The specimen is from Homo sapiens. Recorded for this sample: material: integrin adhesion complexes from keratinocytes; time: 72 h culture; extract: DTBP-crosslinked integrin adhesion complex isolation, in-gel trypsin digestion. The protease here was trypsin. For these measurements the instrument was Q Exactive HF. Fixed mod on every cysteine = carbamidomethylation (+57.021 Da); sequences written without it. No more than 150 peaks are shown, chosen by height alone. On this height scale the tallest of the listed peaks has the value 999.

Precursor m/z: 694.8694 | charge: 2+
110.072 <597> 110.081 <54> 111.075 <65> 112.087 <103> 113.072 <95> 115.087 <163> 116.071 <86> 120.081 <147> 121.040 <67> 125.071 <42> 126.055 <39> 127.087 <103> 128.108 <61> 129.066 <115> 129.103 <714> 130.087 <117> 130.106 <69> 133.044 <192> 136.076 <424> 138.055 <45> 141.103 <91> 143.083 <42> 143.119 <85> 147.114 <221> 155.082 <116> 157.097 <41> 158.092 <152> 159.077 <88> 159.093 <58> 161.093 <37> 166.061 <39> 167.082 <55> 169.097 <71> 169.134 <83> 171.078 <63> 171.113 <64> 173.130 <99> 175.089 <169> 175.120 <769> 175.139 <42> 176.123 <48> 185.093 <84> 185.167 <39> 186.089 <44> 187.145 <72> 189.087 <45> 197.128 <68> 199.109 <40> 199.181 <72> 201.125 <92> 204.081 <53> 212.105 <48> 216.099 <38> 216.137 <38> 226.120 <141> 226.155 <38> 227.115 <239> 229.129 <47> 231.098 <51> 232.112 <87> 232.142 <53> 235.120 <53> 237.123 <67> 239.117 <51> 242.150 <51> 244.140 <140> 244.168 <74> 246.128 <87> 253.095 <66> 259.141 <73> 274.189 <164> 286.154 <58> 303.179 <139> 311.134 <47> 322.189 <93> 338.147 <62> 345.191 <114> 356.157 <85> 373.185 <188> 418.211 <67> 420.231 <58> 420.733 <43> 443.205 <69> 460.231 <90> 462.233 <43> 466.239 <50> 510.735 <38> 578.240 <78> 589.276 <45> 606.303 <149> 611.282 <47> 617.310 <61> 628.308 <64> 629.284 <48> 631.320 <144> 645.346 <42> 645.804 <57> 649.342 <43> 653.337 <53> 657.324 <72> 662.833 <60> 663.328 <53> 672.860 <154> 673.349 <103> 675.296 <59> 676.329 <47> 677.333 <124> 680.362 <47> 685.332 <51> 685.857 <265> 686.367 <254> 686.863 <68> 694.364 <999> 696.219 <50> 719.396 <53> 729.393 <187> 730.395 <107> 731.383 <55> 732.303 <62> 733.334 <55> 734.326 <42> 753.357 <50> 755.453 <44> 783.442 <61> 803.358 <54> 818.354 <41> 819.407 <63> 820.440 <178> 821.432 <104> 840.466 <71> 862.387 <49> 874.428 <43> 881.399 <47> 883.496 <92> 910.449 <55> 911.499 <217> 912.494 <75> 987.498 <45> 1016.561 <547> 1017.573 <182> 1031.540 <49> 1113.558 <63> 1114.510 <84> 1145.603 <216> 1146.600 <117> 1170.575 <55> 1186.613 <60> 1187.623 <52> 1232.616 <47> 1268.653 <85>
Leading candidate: SREPVTLGAW(ox)TR - very likely, 90%
Modified residues: oxidation on W10 | Formula: C60H97N19O19 | Mass error: +2.5 ppm | Matched intensity: 30% | Backbone bonds with an ion: 9 of 11 | Source protein: Agrin (AGRN, O00468) | Observed mass: 1387.724 Da | Stretches of unproven order: S1-R2, P4-V5
Peaks accounted for: [(175.120, "y1"), (606.303, "y5"), (719.396, "y6"), (820.440, "y7"), (1016.561, "y9"), (1145.603, "y10"), (244.140, "b2"), (373.185, "b3"), (783.442, "b7"), (840.466, "b8"), (911.499, "b9"), (1113.558, "b10"), (158.092, "y1-NH3"), (259.141, "y2-NH3"), (460.231, "y3-H2O"), (589.276, "y5-NH3"), (227.115, "b2-NH3"), (356.157, "b3-NH3"), (653.337, "b6-NH3"), (345.191, "a3"), (685.857, "precursor-H2O²⁺"), (686.367, "precursor-NH3²⁺"), (242.150, "internal LGA"), (112.087, "immonium R-NH3"), (159.093, "immonium W"), (176.123, "y1+i"), (686.863, "precursor-NH3²⁺+i"), (912.494, "b9+i"), (1017.573, "y9+i"), (1146.600, "y10+i")]